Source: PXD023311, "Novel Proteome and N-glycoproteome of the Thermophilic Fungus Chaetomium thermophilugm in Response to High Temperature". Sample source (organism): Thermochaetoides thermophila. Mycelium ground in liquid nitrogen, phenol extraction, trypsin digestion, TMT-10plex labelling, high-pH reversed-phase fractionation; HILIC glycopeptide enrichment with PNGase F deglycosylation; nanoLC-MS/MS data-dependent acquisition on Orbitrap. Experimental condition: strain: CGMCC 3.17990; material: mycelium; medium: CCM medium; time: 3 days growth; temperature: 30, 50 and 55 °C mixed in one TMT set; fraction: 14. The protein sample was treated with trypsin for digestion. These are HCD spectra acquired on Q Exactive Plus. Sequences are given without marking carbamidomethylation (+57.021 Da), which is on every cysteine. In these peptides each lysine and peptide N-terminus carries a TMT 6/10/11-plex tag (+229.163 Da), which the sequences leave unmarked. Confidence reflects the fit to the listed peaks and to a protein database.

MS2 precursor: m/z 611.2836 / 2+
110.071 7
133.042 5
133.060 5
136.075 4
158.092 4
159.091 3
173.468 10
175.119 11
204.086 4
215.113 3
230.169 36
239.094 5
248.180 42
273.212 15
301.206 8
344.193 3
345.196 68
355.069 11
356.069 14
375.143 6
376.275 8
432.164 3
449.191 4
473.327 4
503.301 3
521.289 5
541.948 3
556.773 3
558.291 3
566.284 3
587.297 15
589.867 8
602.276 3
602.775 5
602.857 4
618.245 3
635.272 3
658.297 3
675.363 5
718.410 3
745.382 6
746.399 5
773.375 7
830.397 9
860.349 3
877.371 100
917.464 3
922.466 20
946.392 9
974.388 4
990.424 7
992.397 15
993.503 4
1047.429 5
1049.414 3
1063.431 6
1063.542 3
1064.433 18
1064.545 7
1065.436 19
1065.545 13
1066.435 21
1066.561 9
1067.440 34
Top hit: N(deam)GGQWGCGR (99%)
Chemical formula: C47[13C]4H77N16[15N]O16S; Theoretical neutral mass: 1220.5559 Da; Bonds covered: 6 of 8; Neutral mass: 1220.553 Da; Residues whose order the peaks leave open: G2-Q4
Peak labels: y1 175.119, y4 449.191, y5 635.272, y8 877.371, b1 345.196, b4 587.297, b5 773.375, b6 830.397, b7 990.424, y1-NH3 158.092, y2-NH3 215.113, y3-NH3 375.143, y4-NH3 432.164, y5-NH3 618.245, y8-NH3 860.349, a5 745.382, precursor-H2O^2 602.276, precursor-NH3^2 602.775, Imm-C(cam) 133.042, Imm-W 159.091, intact tag 230.169